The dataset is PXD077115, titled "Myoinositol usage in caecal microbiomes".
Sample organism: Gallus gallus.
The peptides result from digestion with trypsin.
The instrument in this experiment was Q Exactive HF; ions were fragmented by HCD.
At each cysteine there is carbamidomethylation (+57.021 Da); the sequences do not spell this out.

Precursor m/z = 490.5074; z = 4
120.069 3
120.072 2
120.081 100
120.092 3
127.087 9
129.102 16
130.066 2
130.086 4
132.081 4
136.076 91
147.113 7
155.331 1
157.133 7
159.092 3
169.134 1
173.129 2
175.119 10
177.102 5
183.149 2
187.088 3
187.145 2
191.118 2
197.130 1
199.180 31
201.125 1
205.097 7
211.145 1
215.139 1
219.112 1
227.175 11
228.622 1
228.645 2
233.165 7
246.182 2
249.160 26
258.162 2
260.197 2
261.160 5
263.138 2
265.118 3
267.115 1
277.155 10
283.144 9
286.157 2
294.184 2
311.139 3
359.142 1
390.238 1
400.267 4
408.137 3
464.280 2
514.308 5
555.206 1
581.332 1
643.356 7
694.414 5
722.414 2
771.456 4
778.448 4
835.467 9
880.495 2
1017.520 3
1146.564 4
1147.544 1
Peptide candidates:
1. ILYLFYEDMKENPKR, 99%
Mods: none | Molecular formula: C91H139N21O25S | Calculated monoisotopic mass: 1957.9972 Da | Error: +1.7 ppm | Intensity explained: 70% | Bond coverage: 9 of 14 | From protein: Sulfotransferase (SULT1C, Q90WR6) | Observed mass: 1958.000 Da | Stretches of unproven order: L4-Y6, D8-M9, P13-K14
Peak assignments:
120.081: imm. F
136.076: imm. Y
175.119: y(1)
199.180: a(2)
227.175: b(2)
233.165: int. LF-CO
249.160: int. LY-CO
261.160: int. LF
277.155: int. LY
283.144: int. FY-CO
311.139: int. FY
390.238: b(3)
400.267: y(3)
514.308: y(4)
555.206: int. FYED
643.356: y(5)
771.456: y(6)
1017.520: y(8)
1146.564: y(9)